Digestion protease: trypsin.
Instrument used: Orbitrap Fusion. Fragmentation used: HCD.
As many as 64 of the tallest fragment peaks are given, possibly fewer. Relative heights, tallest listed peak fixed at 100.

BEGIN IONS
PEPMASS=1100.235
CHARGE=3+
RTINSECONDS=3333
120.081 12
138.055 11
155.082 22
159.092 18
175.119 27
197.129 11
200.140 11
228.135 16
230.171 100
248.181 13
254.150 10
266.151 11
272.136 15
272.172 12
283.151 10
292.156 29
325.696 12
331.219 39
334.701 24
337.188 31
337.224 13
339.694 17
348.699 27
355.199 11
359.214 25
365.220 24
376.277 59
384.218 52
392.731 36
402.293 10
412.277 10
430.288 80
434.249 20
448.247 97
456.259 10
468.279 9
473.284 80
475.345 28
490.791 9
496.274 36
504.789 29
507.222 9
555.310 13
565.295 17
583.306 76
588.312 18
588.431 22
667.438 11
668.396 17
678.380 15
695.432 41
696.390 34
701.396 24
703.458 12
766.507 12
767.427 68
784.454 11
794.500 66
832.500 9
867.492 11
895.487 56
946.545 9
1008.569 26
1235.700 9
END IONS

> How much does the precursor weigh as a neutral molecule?
In daltons, 3297.683, from (m/z − 1.00728) × 3.

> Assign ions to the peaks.
159.092 → immonium W
200.140 → internal-IN-CO
228.135 → internal-IN
230.171 → whole tag
283.151 → b3-H2O++
292.156 → b3++
331.219 → a1
339.694 → b4-H2O++
348.699 → b4++
359.214 → b1
376.277 → y1
384.218 → b5++
448.247 → b6++
468.279 → a2
475.345 → y2
496.274 → b2
504.789 → b7++
555.310 → a3
565.295 → b3-H2O
583.306 → b3
588.431 → y3
668.396 → a4
678.380 → b4-H2O
696.390 → b4
703.458 → y4
767.427 → b5
832.500 → y5
867.492 → a6
895.487 → b6
946.545 → y6
1008.569 → b7
1235.700 → b9

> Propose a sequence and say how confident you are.
(+229.16)-EHSIAQLINLQNADGSWDMNEDLVK(+229.16)
ID confidence: firm, 99%